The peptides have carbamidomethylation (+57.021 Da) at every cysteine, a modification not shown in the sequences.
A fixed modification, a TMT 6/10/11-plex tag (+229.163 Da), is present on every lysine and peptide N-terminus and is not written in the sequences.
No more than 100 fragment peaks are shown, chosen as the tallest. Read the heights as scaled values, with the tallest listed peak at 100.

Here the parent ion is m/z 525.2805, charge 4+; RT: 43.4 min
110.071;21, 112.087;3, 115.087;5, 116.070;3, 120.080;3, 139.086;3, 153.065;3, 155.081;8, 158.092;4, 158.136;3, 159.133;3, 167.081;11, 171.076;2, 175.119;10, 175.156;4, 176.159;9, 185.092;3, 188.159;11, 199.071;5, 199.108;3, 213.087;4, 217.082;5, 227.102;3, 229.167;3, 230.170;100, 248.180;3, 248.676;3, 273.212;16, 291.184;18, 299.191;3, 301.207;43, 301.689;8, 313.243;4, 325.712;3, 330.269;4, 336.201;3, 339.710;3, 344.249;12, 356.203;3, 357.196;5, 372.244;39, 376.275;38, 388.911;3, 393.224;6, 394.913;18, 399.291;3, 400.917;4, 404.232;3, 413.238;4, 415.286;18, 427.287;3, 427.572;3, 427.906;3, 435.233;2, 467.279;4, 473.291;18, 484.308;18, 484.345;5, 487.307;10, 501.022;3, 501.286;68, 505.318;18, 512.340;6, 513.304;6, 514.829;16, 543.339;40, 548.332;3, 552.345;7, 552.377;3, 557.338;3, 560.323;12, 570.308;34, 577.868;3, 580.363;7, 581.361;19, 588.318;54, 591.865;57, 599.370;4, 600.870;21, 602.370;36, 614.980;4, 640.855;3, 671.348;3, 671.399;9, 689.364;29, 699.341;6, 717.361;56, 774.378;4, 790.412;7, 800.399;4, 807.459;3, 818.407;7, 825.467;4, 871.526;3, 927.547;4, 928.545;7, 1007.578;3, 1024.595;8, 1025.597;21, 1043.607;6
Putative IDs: {"AAESETPGKS(ph)PEK": "secure, 99%"}
Chemical formula: C79[13C]12H152N18[15N]3O32P
Monoisotopic mass: 2097.0964 Da
Precursor error: -1.6 ppm
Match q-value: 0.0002
Protein: Ribosomal L1 domain-containing protein 1 (RSL1D1, O76021)
Protein's organism: Homo sapiens
Neutral mass: 2097.093 Da
Explained peaks: 155.081 is int(PG), 199.071 is int(ES-H2O), 199.108 is int(TP), 217.082 is int(ES), 227.102 is int(PE), 230.170 is whole tag, 273.212 is a1, 301.207 is b1, 301.689 is y3++, 336.201 is y4-H3PO4++, 344.249 is a2, 372.244 is b2, 376.275 is y1, 415.286 is int(GK), 427.572 is y7+++, 427.906 is y7+++ 13C, 473.291 is a3, 487.307 is y2-H2O, 501.286 is b3, 505.318 is y2, 512.340 is int(PGK), 514.829 is y5-H3PO4++, 543.339 is y6-H3PO4++, 560.323 is a4, 570.308 is b4-H2O, 588.318 is b4, 591.865 is y7-H3PO4++, 602.370 is y3, 640.855 is y7++, 689.364 is a5, 717.361 is b5, 790.412 is y10-H2O++, 800.399 is b6-H2O, 818.407 is b6

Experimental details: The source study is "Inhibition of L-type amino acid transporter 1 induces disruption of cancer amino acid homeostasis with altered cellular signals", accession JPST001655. The specimen is from Homo sapiens. The sample: material: biliary tract cancer cells; strain: KKU-213; time: 30 min; extract: Fe(III)-IMAC phosphopeptide enrichment. Proteins were proteolysed with trypsin. Instrument of acquisition: Q Exactive.